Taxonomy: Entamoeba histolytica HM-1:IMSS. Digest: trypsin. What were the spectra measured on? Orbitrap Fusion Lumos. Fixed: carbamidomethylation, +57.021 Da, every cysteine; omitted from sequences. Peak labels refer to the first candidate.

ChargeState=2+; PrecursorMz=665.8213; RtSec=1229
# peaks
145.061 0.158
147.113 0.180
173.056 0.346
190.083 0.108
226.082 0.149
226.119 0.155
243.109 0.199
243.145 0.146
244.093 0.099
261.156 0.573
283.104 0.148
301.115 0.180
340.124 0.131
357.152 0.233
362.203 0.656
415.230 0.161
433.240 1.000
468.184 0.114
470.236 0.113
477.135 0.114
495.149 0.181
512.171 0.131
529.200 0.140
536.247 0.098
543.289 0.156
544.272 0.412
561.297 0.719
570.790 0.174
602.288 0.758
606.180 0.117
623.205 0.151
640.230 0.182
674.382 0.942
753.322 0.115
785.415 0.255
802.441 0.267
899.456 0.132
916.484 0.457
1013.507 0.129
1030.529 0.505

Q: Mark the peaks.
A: 147.113 = y_1, 261.156 = y_2, 362.203 = y_3, 433.240 = y_4, 561.297 = y_5, 674.382 = y_6, 802.441 = y_7, 916.484 = y_8, 1030.529 = y_9, 173.056 = b_2, 301.115 = b_3, 529.200 = b_5, 243.145 = y_2-H2O, 415.230 = y_4-H2O, 543.289 = y_5-H2O, 544.272 = y_5-NH3, 785.415 = y_7-NH3, 899.456 = y_8-NH3, 1013.507 = y_9-NH3, 570.790 = y_10-H2O²⁺, 283.104 = b_3-H2O, 512.171 = b_5-NH3, 640.230 = b_6-NH3, 753.322 = b_7-NH3, 145.061 = a_2, 243.109 = int(QN), 244.093 = int(DQ), 357.152 = int(QNN), 470.236 = int(NNQL)

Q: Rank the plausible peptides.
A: GDQNNQLQATNK, high, 99%

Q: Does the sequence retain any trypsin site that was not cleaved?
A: No site was missed.

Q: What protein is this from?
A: Myosin heavy chain (EHI_110180, C4LU72), residues 1597 to 1608.

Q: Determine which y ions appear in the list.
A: y1, y2, y3, y4, y5, y6, y7, y8 and y9.

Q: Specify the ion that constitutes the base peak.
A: The annotation at m/z 433.240 is y_4, which stands for the last 4 residues (ATNK), charge 1+.